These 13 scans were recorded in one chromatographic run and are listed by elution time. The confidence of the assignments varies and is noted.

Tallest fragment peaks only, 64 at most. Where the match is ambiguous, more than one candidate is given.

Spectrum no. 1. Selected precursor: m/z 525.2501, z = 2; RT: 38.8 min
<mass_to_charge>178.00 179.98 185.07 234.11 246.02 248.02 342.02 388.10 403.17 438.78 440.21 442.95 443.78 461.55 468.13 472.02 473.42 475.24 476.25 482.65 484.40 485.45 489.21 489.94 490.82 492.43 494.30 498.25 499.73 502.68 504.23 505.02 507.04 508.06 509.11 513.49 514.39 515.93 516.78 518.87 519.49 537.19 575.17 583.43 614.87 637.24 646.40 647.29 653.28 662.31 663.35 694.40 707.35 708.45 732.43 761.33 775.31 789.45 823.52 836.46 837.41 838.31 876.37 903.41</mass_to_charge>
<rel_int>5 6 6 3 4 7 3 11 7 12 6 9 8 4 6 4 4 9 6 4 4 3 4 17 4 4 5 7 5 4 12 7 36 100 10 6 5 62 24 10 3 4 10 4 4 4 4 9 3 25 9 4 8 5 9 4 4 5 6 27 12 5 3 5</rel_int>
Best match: [+42.0106]-MDVSATGAGAK [very high, 99%]
Error: -0.3 ppm | Share of listed intensity explained: 29% | Measured neutral mass: 1048.486 Da
Identified fragments:
388.10: b3
403.17: y5
438.78: y10(2+)
475.24: b4
504.23: y6
515.93: precursor-18(2+)
575.17: y7
647.29: b6
662.31: y8
663.35: y8 13C
761.33: y9
775.31: b8
876.37: y10
903.41: b10

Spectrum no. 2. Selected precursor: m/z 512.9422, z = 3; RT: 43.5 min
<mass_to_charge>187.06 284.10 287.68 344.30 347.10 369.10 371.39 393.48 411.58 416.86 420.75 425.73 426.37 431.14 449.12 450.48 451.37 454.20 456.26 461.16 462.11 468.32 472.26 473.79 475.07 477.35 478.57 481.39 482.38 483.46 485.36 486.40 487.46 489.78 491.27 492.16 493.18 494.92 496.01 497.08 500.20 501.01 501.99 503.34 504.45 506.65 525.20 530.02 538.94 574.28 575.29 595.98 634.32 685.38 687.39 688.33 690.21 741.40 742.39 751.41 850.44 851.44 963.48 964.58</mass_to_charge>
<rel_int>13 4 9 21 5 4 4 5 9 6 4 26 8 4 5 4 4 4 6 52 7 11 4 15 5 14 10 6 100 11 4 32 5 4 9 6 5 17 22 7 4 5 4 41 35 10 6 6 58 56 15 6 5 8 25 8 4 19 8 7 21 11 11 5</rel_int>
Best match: GLLHSDQVLINDGR [high, 90%]
Error: -0.5 ppm | Share of listed intensity explained: 53% | Measured neutral mass: 1535.805 Da
Identified fragments:
284.10: b3
287.68: y5(2+)
344.30: y6(2+)
347.10: y3
425.73: b8(2+)
461.16: y4
462.11: y4 13C
482.38: b9(2+)
491.27: b5-17
538.94: b10(2+)
574.28: y5
575.29: y5 13C
595.98: b11(2+)
687.39: y6
688.33: y6 13C
751.41: b7
850.44: b8
851.44: b8 13C
963.48: b9
964.58: b9 13C

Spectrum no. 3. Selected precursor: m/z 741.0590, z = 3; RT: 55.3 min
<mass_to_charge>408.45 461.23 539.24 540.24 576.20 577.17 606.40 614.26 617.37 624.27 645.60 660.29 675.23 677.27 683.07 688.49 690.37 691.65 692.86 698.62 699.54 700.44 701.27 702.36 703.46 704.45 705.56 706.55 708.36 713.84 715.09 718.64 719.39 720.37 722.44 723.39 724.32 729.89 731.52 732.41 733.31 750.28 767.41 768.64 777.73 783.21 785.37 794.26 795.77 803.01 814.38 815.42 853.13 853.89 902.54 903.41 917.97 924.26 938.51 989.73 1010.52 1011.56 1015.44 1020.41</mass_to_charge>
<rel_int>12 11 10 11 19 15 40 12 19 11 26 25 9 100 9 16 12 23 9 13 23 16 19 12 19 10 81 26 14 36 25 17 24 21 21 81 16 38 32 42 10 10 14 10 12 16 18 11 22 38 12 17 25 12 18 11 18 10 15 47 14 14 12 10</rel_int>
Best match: FVQNQPAPQPVLSPEATELR [high, 90%]
Error: +0.6 ppm | Share of listed intensity explained: 15% | Measured neutral mass: 2220.155 Da
Identified fragments:
606.40: y11(2+)
617.37: b5
767.41: b7-18
785.37: b7
803.01: y15(2+)
815.42: y7
902.54: y8
903.41: y8 13C
924.26: y17(2+)
1010.52: b9
1015.44: y9

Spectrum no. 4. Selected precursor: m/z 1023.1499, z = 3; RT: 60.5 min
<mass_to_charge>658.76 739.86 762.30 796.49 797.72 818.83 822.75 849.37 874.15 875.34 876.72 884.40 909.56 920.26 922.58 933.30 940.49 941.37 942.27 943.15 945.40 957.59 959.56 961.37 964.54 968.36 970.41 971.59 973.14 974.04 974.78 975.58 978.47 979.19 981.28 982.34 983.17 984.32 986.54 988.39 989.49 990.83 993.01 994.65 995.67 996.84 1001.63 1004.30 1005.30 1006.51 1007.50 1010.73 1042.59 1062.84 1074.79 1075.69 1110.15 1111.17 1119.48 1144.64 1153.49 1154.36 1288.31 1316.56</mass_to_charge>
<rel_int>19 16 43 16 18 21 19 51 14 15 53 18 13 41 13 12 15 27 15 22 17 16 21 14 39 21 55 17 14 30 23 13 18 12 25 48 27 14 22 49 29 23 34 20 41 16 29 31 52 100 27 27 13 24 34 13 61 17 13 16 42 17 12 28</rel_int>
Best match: SAPYAGAFLVKDEEGTDPSIVASPDSSDNK [high, 90%]
Error: -0.9 ppm | Share of listed intensity explained: 29% | Measured neutral mass: 3066.428 Da
Identified fragments:
739.86: b14(2+)
762.30: y7
818.83: b16(2+)
849.37: y8
876.72: b17(2+)
920.26: y9
959.56: b10-18 or b19-18(2+)
968.36: b19(2+)
982.34: y19(2+)
1074.79: b21(2+)
1110.15: b22(2+)
1153.49: b23(2+)
1316.56: y13

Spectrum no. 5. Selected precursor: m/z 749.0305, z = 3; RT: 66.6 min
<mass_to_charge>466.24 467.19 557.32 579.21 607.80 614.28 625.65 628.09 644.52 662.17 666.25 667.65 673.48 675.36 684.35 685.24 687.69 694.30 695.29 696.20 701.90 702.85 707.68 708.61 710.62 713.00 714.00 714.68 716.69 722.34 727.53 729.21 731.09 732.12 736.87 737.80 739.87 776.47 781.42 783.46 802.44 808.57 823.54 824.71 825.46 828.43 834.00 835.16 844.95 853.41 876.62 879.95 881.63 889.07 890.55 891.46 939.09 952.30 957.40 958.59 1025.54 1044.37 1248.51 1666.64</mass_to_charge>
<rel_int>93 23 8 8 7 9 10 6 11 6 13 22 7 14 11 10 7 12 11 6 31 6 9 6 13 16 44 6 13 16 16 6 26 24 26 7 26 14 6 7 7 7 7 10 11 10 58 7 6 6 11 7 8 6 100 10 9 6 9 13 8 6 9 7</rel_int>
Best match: VGEGAAAQC[+57.0215]ISGFTAMDIPPPR [high, 90%]
Error: +1.3 ppm | Share of listed intensity explained: 42% | Measured neutral mass: 2244.070 Da
Identified fragments:
466.24: y4
579.21: y5
666.25: b8-18 or b14-18(2+)
675.36: b14(2+)
684.35: b8
694.30: y6
710.62: b15(2+)
776.47: b16(2+)
781.42: y14(2+)
825.46: y7
834.00: b17(2+)
890.55: b18(2+)
939.09: b19(2+)
952.30: y18(2+)
957.40: b10
1044.37: b11
1248.51: b13
1666.64: b17

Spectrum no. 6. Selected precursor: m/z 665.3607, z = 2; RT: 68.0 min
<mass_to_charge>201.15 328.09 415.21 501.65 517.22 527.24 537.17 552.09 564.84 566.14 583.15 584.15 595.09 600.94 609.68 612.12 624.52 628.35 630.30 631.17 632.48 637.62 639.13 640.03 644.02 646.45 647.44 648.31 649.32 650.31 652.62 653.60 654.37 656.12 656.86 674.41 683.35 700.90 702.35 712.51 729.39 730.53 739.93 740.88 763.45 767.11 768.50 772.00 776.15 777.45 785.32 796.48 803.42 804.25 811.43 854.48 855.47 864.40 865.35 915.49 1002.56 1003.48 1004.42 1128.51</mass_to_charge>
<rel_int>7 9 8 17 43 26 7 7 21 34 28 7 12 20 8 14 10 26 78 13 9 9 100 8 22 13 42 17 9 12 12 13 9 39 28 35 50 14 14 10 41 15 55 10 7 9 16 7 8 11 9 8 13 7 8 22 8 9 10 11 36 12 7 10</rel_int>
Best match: DLVSWTTPALAR [high, 90%]
Error: -1.5 ppm | Share of listed intensity explained: 27% | Measured neutral mass: 1328.707 Da
Identified fragments:
201.15: a2
328.09: b3
415.21: b4
501.65: y9(2+)
527.24: y5
583.15: b5-18
584.15: b5-18 13C
628.35: y6
656.12: precursor-18(2+)
702.35: b6
729.39: y7
730.53: y7 13C
785.32: b7-18
803.42: b7
804.25: b7 13C
915.49: y8
1002.56: y9
1003.48: y9 13C

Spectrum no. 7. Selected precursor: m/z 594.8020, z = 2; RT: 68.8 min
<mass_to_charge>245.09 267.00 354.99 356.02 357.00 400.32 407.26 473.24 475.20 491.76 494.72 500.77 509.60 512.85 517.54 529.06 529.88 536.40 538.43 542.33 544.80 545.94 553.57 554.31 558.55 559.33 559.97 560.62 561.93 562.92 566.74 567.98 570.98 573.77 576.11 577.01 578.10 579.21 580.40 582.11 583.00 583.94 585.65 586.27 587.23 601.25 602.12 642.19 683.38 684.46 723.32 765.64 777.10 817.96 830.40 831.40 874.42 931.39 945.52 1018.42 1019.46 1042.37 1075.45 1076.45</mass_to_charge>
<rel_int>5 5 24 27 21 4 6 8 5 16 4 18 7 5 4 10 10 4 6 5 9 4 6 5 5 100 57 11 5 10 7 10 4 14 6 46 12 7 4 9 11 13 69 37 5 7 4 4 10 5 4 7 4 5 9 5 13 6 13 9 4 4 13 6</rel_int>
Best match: IGSTM[+15.9949]FELFK [moderate, 70%]; IGSTM[+15.9949]FEIFK [very low, 30%]
The I/L forms fit the peaks equally well.
Measured neutral mass: 1187.589 Da
Identified fragments (first sequence):
407.26: y3
500.77: y8-18(2+)
536.40: y4
538.43: y9(2+)
585.65: precursor-18(2+)
683.38: y5
684.46: y5 13C
830.40: y6
831.40: y6 13C
931.39: y7
1018.42: y8
1019.46: y8 13C
1042.37: b9
1075.45: y9
1076.45: y9 13C

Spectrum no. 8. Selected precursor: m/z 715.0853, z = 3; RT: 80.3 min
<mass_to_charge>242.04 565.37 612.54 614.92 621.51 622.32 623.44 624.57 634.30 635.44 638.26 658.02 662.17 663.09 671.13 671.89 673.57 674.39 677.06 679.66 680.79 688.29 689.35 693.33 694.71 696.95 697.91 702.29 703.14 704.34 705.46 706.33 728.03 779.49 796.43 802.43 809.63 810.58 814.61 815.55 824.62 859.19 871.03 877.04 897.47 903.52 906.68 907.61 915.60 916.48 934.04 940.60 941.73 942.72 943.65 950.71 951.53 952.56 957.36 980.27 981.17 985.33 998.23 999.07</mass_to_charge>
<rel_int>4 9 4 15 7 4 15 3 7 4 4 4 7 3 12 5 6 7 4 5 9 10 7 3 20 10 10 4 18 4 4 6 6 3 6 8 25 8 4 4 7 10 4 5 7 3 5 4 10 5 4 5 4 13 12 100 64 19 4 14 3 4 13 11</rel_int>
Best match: ALELVYLLVNDTNVKPLTK [high, 90%]
Error: +1.9 ppm | Share of listed intensity explained: 14% | Measured neutral mass: 2142.234 Da
Identified fragments:
614.92: y11(2+)
728.03: y13(2+)
802.43: b7
809.63: y14(2+)
859.19: y15(2+)
915.60: b8 or y16(2+)
980.27: y17(2+)

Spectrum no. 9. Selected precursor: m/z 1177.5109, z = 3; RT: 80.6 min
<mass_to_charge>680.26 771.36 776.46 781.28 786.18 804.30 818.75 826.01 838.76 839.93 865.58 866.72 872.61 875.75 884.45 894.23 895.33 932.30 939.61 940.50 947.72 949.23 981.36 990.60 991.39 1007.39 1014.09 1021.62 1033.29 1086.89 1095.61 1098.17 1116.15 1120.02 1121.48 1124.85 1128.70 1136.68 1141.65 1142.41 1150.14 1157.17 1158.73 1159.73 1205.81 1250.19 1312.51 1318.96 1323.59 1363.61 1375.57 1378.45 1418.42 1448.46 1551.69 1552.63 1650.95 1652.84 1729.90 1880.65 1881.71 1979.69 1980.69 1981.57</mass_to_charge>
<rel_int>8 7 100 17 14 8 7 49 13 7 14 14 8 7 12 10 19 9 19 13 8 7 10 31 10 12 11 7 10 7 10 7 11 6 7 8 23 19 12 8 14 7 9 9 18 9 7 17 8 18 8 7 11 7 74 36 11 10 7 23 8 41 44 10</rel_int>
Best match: LPAETGQDDDTGYDEC[+57.0215]IVPSDMNLITDQDFR [high, 90%]
Error: -0.8 ppm | Share of listed intensity explained: 56% | Measured neutral mass: 3529.511 Da
Identified fragments:
776.46: y13(2+)
781.28: y6
804.30: b15(2+)
826.01: y14(2+)
884.45: b16(2+)
894.23: y7
932.30: b17-18(2+) or b17-17(2+)
981.36: b18-18(2+)
990.60: b18(2+)
1007.39: y8
1121.48: y9
1157.17: y19-18(2+)
1205.81: b22(2+)
1318.96: b24(2+)
1363.61: b13
1375.57: b25(2+)
1551.69: y13
1552.63: y13 13C
1880.65: b17
1881.71: b17 13C
1979.69: b18
1980.69: b18 13C

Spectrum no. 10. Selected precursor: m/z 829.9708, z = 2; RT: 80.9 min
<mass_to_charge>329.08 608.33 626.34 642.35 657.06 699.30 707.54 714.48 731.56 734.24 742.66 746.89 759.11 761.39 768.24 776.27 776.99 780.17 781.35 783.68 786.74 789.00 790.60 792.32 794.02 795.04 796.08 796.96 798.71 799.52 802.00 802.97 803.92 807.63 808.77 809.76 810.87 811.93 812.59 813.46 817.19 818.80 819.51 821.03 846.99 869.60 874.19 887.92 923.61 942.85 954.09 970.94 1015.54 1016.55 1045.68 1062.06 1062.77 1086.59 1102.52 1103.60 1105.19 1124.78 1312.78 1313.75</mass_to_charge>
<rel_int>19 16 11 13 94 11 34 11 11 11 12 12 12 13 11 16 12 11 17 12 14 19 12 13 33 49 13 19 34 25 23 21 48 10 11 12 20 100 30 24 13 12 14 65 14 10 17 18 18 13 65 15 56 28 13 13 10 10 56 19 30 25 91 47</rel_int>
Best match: SGTTPLSPAIVFILDK [very high, 99%]
Error: -1.2 ppm | Share of listed intensity explained: 37% | Measured neutral mass: 1657.927 Da
Identified fragments:
329.08: b4-18
608.33: y11(2+)
626.34: b7-18
657.06: y12(2+)
707.54: y13(2+)
734.24: y6
812.59: b9
821.03: precursor-18(2+)
1015.54: y9
1016.55: y9 13C
1102.52: y10
1103.60: y10 13C
1312.78: y12
1313.75: y12 13C

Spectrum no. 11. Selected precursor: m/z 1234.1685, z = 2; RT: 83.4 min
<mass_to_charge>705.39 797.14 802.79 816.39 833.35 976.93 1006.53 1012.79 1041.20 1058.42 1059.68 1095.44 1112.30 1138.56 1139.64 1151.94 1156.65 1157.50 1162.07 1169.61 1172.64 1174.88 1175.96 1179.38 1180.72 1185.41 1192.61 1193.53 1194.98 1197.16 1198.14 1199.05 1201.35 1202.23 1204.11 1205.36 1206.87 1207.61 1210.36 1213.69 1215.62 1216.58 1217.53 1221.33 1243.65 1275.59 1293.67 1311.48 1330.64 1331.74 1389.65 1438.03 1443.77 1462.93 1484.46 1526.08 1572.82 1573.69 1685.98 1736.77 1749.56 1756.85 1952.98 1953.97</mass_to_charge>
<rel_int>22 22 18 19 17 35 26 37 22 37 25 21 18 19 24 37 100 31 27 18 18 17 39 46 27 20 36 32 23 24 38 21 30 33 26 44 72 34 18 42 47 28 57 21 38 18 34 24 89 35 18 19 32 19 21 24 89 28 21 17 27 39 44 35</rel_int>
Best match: GDGTLAPVAIELSSPLIQGDLTTAK [very high, 99%]
Error: +0.3 ppm | Share of listed intensity explained: 41% | Measured neutral mass: 2466.322 Da
Identified fragments:
705.39: y7
816.39: y8-17
833.35: y8
976.93: y19(2+)
1006.53: b11-18
1012.79: y20(2+)
1059.68: y10
1138.56: y11-18
1139.64: y11-17
1156.65: y11
1157.50: y11 13C
1243.65: y12
1293.67: b14-18
1330.64: y13
1331.74: y13 13C
1443.77: y14
1572.82: y15
1573.69: y15 13C
1685.98: y16
1756.85: y17
1952.98: y19
1953.97: y19 13C

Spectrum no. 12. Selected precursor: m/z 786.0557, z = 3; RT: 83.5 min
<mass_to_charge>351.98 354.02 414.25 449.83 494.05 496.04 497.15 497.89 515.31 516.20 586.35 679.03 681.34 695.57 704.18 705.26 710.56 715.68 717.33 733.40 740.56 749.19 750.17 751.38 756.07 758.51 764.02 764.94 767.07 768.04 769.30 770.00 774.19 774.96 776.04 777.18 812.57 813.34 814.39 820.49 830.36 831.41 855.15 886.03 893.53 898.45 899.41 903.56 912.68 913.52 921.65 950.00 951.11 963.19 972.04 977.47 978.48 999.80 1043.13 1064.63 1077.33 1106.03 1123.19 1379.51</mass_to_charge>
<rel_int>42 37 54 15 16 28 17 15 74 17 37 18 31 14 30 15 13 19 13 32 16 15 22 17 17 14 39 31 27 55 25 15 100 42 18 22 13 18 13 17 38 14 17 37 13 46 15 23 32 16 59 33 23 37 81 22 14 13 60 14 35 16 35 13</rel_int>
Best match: ANSESDLLTTFTVDEFATPGLK [high, 90%]
Error: -1.2 ppm | Share of listed intensity explained: 39% | Measured neutral mass: 2355.145 Da
Identified fragments:
414.25: y4
515.31: y5
516.20: y5 13C
586.35: y6
681.34: b13-18(2+)
717.33: b7
733.40: y7
764.02: y14(2+)
812.57: b15(2+)
813.34: b8-17
820.49: y15(2+)
830.36: b8
831.41: b8 13C
886.03: b16(2+)
912.68: b17-18(2+)
921.65: b17(2+)
963.19: b18-18(2+)
972.04: b18(2+)
977.47: y9
978.48: y9 13C
1379.51: b13

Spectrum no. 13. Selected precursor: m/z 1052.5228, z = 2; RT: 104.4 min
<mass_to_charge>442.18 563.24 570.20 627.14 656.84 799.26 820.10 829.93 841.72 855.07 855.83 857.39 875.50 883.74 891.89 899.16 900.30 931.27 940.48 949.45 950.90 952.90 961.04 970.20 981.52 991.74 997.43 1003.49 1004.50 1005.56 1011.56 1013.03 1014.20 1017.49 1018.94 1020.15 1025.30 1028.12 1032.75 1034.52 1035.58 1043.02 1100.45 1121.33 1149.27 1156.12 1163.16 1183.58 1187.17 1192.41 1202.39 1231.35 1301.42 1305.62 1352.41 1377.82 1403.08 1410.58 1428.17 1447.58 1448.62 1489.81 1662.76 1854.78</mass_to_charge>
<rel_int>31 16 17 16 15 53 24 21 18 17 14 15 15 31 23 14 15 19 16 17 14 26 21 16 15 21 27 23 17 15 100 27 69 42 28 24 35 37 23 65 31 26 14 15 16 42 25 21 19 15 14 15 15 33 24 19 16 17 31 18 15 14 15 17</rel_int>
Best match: [-17.0265]-QLIGPAMYFGLMGDGQPIGR [very high, 99%]
Error: +1.4 ppm | Share of listed intensity explained: 19% | Measured neutral mass: 2103.031 Da
Identified fragments:
442.18: y4
563.24: b6
570.20: y5
627.14: y6
799.26: y8
857.39: b8
883.74: y17(2+)
940.48: y18(2+)
1100.45: y11
1305.62: b12
1410.58: y13
1662.76: b16
1854.78: b18-18

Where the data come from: Proteolytic enzyme: trypsin. Acquired with CID fragmentation. Fragment m/z values are accurate only to about 0.5.